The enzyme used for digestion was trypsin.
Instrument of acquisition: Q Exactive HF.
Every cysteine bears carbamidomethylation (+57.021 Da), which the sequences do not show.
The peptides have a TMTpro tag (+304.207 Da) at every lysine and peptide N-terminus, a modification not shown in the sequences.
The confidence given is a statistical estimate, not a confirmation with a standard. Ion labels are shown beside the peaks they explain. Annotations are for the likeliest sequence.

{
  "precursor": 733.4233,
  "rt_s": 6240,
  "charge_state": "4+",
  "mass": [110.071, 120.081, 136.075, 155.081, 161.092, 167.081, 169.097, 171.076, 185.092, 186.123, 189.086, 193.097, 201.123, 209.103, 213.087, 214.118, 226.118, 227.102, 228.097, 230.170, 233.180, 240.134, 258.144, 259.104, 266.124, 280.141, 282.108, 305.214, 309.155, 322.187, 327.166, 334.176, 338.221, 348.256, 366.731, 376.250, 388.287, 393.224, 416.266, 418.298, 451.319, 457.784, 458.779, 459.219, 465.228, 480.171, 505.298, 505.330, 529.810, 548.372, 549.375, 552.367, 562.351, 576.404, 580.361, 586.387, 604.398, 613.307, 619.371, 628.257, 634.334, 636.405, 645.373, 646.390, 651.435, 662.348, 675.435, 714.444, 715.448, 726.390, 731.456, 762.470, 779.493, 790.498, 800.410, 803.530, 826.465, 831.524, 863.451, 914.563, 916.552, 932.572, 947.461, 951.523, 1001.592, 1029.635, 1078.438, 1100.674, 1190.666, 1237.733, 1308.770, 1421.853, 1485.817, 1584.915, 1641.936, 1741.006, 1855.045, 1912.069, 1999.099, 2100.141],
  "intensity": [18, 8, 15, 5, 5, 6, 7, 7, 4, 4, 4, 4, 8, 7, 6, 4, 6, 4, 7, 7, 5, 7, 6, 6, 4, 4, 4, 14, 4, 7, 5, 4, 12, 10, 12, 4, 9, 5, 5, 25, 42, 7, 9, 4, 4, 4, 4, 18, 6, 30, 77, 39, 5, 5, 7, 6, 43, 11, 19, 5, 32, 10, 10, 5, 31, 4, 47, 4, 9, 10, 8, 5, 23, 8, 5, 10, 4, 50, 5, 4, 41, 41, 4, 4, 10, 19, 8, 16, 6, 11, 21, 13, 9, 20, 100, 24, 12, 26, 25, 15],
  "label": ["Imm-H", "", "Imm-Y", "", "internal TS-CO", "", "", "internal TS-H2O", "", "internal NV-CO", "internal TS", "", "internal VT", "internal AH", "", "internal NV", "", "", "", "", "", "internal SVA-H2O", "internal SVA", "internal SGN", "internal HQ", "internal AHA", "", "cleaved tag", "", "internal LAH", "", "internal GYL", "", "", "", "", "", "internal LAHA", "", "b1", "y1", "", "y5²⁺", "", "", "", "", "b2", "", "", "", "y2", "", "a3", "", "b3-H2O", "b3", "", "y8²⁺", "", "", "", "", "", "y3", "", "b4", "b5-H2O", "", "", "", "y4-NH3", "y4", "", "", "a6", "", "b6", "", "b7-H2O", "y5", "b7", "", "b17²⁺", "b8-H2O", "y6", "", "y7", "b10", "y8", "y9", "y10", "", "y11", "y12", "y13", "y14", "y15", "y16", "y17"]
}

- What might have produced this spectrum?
  * ISVAGVTSGNVGYLAHAIHQVTK	very strong

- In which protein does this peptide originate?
  Aspartate aminotransferase, mitochondrial (Got2, P00507), residues 408 to 430.

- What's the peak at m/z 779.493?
  Peak at m/z 779.493, assigned y4: the last 4 residues (QVTK), charge 1+.

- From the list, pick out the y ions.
  y1, y2, y3, y4, y5, y6, y7, y8, y9, y10, y11, y12, y13, y14, y15, y16 and y17.

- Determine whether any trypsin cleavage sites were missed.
  The peptide contains none.